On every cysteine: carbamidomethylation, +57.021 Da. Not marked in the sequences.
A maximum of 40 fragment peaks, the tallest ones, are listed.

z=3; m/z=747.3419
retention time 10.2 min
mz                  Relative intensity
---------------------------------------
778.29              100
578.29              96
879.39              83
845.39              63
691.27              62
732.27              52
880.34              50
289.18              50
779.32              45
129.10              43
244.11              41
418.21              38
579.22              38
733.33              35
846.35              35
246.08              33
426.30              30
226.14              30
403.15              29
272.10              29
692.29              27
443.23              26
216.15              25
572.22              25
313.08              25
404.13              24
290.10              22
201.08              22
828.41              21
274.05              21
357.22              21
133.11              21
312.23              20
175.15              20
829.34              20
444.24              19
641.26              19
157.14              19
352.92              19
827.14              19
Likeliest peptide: NSKLECLLNECTSLCENR
ID confidence: high, 99%
Monoisotopic mass: 2239.0031 Da
Intensity explained: 64%
Cleavages seen: 11 of 17
Measured neutral mass: 2239.004 Da
Residues whose order the peaks leave open: N1-L4, L8-C11
Fragment annotation: 175.15 [y1], 289.18 [y2], 418.21 [y3], 578.29 [y4], 691.27 [y5], 778.29 [y6], 879.39 [y7], 443.23 [b4], 572.22 [b5], 732.27 [b6], 845.39 [b7], 272.10 [y2-NH3], 312.23 [b3-H2O], 313.08 [b3-NH3], 828.41 [b7-NH3], 579.22 [y4 iso1], 692.29 [y5 iso1], 779.32 [y6 iso1], 846.35 [b7 iso1], 880.34 [y7 iso1]

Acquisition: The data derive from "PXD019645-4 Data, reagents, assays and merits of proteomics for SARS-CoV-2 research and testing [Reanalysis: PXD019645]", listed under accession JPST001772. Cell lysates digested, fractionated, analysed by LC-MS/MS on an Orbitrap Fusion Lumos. The digest was prepared with trypsin. Acquired on Orbitrap Fusion Lumos. Fragments were measured at unit resolution, so match them within 0.5 m/z.